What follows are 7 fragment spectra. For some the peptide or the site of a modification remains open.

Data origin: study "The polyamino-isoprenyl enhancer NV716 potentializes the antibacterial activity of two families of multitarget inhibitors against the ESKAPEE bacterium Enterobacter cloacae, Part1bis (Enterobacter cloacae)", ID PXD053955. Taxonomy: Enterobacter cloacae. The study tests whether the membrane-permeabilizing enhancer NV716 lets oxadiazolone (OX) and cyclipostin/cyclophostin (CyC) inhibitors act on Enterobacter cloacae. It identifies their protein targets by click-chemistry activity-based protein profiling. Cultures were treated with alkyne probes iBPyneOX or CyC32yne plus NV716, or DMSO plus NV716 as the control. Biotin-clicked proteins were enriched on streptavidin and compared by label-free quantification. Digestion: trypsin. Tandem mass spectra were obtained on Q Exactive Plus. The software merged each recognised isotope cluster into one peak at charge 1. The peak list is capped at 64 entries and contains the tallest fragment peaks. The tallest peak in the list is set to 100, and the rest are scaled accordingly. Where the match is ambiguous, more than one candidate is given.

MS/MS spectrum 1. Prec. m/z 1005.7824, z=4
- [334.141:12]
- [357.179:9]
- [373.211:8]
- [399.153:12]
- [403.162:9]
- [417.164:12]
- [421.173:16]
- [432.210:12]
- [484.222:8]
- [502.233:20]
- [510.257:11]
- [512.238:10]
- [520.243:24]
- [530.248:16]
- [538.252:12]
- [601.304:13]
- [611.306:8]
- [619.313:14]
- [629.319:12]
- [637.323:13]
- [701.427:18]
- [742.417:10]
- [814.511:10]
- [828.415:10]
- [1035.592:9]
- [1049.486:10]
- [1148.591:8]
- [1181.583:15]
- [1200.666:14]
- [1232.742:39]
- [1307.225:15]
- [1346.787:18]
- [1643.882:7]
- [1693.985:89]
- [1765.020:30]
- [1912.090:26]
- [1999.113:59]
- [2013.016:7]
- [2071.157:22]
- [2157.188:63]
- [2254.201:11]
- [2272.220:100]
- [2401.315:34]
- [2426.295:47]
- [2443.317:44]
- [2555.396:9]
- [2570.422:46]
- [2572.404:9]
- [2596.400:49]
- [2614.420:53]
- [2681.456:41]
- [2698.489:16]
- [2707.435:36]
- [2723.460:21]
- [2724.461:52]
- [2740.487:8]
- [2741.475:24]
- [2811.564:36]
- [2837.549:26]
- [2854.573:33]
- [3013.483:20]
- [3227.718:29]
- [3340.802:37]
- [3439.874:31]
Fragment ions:
mz,ion
701.427,y7
814.511,y8
1232.742,y12
1346.787,y13
742.417,y14(2+)
1693.985,y16
1765.020,y17
1912.090,y18
1999.113,y19
1035.592,y20(2+)
2157.188,y21
2272.220,y22
2443.317,y23
1307.225,y25(2+)
2741.475,y26
2854.573,y27
538.252,b5
637.323,b6
2254.201,y22-H2O
2426.295,y23-NH3
2596.400,y25-NH3
2723.460,y26-H2O
2724.461,y26-NH3
2837.549,y27-NH3
334.141,b3-H2O
421.173,b4-H2O
520.243,b5-H2O
619.313,b6-H2O
1049.486,b10-H2O
510.257,a5
373.211,int. SSVV
417.164,int. DDSV
Suggested sequence: YTSSVVIDDSVIQGIK(carb)DSASFAPLHNPAHLIGIAEALK, 0.40

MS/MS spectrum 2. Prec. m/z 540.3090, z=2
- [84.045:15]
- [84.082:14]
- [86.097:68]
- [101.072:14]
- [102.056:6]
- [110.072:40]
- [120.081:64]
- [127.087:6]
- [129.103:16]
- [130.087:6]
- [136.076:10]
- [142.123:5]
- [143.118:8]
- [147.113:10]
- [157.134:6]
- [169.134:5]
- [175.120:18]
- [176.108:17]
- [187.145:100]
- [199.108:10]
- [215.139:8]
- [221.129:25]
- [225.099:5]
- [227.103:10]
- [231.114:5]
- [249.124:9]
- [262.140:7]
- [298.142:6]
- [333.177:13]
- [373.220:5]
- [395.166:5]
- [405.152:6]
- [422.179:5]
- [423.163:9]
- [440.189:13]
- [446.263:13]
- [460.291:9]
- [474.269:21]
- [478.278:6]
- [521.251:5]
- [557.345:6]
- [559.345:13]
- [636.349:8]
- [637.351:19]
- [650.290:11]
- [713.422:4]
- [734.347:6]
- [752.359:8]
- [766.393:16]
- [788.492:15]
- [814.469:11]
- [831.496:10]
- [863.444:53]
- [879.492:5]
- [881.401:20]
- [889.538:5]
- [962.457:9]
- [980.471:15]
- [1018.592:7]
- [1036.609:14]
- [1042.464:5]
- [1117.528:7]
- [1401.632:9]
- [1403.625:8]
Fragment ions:
mz,ion
147.113,y1
262.140,y2
333.177,y3
446.263,y4
559.345,y5
831.496,y7
249.124,b2
129.103,y1-H2O
130.087,y1-NH3
713.422,y6-NH3
814.469,y7-NH3
231.114,b2-H2O
221.129,a2
84.082,Imm-K-NH3
86.097,Imm-L/I
120.081,Imm-F
Suggested sequence: FTTK(carb)IIADK, 0.75

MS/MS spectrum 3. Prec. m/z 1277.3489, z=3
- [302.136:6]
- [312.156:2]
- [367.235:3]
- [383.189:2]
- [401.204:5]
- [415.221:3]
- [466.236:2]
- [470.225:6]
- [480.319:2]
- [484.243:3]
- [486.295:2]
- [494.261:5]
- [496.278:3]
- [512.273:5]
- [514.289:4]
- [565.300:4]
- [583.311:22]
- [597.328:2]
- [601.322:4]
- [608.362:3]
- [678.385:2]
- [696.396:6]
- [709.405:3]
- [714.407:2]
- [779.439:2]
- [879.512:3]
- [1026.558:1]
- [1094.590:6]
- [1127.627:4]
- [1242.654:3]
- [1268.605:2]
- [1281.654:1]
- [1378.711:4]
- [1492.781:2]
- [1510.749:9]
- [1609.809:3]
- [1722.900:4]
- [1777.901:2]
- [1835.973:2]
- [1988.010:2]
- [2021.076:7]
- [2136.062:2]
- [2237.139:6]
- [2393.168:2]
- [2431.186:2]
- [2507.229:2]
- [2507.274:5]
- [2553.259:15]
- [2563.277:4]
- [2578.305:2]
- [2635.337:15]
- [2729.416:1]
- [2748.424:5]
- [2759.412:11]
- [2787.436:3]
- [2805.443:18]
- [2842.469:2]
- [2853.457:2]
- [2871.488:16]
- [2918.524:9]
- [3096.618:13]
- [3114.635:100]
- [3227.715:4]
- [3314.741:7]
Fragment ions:
mz,ion
608.362,y6
709.405,y7
879.512,y9
1026.558,y10
1127.627,y11
1242.654,y12
1510.749,y14
1609.809,y15
1722.900,y16
1835.973,y17
2021.076,y19
2136.062,y20
2237.139,y21
2507.274,y24
2578.305,y25
2635.337,y26
2748.424,y27
2805.443,y28
2918.524,y29
3114.635,y31
3227.715,y32
3314.741,y33
401.204,b4
514.289,b5
601.322,b6
714.407,b7
2787.436,y28-H2O
3096.618,y31-H2O
312.156,b3-H2O
383.189,b4-H2O
496.278,b5-H2O
583.311,b6-H2O
696.396,b7-H2O
486.295,a5
302.136,int. TEA
367.235,int. PVIG
415.221,int. TEAL
480.319,int. PVIGI
Suggested sequence: VTEALSIPVIGIGAGNVTDGQILVMHDTFGITGGHIPK via the M+2 peak, 0.99
PTMs: none; Monoisotopic mass: 3827.0291 Da; Bonds covered: 23 of 37; From protein: 3-methyl-2-oxobutanoate hydroxymethyltransferase (panB, A0A7H8U9X9); Protein's organism: Enterobacter cloacae

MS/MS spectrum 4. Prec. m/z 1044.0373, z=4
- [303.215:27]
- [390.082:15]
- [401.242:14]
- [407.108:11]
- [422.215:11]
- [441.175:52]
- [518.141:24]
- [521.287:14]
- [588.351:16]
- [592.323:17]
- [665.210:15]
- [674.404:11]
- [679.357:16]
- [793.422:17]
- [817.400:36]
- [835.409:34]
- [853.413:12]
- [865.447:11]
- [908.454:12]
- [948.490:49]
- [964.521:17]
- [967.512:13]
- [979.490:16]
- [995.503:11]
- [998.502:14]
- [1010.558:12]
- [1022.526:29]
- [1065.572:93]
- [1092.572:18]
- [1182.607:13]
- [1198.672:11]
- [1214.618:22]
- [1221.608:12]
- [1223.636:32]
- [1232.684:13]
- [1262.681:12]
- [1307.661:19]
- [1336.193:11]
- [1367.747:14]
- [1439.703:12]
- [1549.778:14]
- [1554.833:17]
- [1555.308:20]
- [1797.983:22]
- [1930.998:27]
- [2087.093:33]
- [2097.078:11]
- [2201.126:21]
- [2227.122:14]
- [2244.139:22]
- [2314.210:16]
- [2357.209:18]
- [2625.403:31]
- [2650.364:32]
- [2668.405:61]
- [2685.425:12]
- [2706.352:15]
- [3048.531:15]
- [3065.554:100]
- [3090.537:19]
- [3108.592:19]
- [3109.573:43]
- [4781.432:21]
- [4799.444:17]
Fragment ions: -
Suggested sequence: unidentified

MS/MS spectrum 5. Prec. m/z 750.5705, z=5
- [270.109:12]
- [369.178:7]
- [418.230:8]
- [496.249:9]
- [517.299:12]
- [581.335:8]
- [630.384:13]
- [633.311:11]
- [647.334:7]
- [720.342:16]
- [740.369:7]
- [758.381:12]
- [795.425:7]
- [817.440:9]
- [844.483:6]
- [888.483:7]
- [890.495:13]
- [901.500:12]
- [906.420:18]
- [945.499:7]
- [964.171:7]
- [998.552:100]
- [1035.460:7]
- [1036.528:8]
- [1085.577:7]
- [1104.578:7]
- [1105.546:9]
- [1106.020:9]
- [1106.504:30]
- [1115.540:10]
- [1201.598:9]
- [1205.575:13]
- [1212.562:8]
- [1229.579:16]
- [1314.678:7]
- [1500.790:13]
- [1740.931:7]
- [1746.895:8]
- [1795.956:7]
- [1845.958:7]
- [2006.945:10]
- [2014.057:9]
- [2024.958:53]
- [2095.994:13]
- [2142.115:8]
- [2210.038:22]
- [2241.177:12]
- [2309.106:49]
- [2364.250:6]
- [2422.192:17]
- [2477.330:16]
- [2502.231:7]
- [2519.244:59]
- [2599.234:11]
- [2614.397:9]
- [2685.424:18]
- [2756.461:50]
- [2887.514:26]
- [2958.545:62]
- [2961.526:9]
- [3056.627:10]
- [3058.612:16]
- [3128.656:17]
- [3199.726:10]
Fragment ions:
mz,ion
496.249,y4
633.311,y5
720.342,y6
906.420,y7
1035.460,y8
1106.504,y9
1205.575,y10
2024.958,y17
2095.994,y18
2210.038,y19
2309.106,y20
2422.192,y21
2519.244,y22
758.381,b7
1115.540,b10
1229.579,b11
2006.945,y17-H2O
2502.231,y22-NH3
740.369,b7-H2O
1212.562,b11-NH3
Suggested sequence: VKGGEWTLEDNPLVNAPHTQNELVAEWSHGYTR via the M+1 peak, 0.90
PTMs: none; Monoisotopic mass: 3746.8077 Da; Bonds covered: 15 of 32; From protein: Glycine dehydrogenase (decarboxylating) (gcvP, A0A7H8UD56); Protein's organism: Enterobacter cloacae

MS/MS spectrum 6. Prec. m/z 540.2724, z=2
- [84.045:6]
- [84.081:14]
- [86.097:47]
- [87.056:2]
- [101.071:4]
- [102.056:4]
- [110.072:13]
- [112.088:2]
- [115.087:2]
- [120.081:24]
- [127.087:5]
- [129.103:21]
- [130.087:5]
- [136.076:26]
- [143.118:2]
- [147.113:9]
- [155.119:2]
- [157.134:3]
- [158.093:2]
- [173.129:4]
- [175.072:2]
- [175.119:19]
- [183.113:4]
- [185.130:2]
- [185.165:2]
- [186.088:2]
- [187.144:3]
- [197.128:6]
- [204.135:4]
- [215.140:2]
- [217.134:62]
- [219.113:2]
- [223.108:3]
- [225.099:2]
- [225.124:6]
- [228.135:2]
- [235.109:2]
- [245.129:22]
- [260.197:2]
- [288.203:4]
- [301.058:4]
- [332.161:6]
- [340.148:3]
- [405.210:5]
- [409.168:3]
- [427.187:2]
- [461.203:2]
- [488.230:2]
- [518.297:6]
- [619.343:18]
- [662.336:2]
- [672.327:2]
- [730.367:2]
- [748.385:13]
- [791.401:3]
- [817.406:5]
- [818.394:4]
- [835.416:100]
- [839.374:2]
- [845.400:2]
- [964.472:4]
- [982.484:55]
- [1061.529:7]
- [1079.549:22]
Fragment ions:
mz,ion
175.119,y1
405.210,y3
518.297,y4
619.343,y5
748.385,y6
835.416,y7
982.484,y8
245.129,b2
332.161,b3
461.203,b4
158.093,y1-NH3
730.367,y6-H2O
817.406,y7-H2O
818.394,y7-NH3
964.472,y8-H2O
217.134,a2
187.144,int. TL-CO
197.128,int. TL-H2O
215.140,int. TL
235.109,int. FS
84.045,Imm-E-H2O
86.097,Imm-L/I
102.056,Imm-E
112.088,Imm-R-NH3
120.081,Imm-F
Suggested sequence: PFSETLTER, 0.99
PTMs: none; Monoisotopic mass: 1078.5295 Da; Bonds covered: 7 of 8; From protein: DEAD/DEAH box helicase family protein (HWQ14_10605, A0A7H8UE78); Protein's organism: Enterobacter cloacae

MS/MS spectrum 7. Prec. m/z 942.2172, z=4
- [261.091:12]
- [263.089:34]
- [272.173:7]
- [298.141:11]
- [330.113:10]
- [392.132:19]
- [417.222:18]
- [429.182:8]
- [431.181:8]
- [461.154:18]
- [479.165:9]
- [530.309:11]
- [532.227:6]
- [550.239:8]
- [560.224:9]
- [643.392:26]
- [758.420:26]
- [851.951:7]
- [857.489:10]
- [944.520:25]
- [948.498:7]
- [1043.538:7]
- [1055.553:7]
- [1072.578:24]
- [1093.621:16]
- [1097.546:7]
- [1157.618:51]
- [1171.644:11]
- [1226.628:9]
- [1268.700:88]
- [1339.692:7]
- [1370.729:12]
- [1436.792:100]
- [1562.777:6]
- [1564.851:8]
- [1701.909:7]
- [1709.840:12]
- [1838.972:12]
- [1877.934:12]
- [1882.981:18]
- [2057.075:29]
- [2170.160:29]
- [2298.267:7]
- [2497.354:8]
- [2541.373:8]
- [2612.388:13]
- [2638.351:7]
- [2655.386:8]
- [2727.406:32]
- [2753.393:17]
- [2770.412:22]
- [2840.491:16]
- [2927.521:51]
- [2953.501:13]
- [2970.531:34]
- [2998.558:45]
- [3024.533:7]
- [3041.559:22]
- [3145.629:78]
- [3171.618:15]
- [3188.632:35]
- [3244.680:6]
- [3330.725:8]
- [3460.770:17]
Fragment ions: -
Suggested sequence: no reliable match